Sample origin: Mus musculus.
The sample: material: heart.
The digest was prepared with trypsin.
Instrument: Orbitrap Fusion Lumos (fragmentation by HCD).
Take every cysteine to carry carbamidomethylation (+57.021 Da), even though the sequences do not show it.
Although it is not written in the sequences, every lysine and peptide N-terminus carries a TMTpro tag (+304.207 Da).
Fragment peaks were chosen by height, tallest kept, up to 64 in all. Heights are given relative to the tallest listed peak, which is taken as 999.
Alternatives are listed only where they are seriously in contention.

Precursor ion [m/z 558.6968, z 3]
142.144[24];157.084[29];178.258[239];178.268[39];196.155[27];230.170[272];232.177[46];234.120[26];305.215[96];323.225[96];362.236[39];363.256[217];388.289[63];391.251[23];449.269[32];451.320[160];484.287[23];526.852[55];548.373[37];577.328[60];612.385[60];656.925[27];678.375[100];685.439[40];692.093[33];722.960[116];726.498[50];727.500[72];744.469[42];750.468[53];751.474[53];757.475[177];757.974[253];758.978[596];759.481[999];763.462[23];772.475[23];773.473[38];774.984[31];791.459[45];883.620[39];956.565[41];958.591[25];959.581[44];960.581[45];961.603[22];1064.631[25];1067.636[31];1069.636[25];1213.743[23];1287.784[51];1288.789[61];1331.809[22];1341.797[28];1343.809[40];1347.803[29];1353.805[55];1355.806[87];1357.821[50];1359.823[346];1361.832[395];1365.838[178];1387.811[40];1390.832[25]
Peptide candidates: {"GSQTIKK": "probable"}
Theoretical neutral mass: 1673.0657 Da
Error: +1.7 ppm
Share of listed intensity explained: 11%
Bonds covered: 6 of 6
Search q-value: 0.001
Protein match: Integrin beta-1 (Itgb1, P09055)
Location: 85-91
Taxon: Mus musculus
Observed mass: 1673.069 Da
Order taken from the database: none
Fragment assignments: y1 at 451.32, y2 at 883.62, y6^2+ at 656.93, b1 at 362.24, b2 at 449.27, b3 at 577.33, b4 at 678.38, b5 at 791.46, b6^2+ at 612.39, a5 at 763.46, whole tag at 305.22